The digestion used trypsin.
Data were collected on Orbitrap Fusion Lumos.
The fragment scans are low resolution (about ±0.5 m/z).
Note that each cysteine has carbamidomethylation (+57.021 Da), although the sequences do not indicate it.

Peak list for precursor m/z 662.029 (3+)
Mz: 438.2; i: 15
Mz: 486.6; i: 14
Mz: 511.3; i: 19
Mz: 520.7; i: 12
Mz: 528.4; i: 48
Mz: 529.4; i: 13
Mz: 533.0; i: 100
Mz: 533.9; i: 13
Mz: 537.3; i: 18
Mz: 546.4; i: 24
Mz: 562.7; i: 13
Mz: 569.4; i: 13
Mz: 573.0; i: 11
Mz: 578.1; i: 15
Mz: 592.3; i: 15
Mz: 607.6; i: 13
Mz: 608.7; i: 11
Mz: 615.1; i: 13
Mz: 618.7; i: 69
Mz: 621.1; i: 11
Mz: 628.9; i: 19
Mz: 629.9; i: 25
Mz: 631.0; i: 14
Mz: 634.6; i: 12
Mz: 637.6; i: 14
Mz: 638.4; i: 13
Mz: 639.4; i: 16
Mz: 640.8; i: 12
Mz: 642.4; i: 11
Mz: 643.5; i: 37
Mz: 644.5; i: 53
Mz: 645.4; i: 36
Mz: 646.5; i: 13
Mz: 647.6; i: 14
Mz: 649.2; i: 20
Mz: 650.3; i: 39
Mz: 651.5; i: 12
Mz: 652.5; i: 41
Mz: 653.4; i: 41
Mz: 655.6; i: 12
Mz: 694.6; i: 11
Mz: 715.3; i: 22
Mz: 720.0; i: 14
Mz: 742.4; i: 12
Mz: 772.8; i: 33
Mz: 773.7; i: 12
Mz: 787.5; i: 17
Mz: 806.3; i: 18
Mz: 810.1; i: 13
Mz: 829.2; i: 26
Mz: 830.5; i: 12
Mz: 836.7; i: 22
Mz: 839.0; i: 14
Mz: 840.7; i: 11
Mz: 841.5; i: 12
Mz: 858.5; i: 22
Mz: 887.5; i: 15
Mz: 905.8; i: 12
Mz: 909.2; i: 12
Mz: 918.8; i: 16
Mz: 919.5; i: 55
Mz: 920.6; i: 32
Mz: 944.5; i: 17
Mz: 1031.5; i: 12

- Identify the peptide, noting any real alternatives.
  * KLKELEVAEGGGQVELER [99%]

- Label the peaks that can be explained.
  {"537.3": "y10(2+)", "546.4": "y4", "573.0": "y11(2+)", "578.1": "b11(2+)", "720.0": "b14(2+)", "840.7": "b7", "887.5": "y8", "905.8": "b17(2+)", "944.5": "y9"}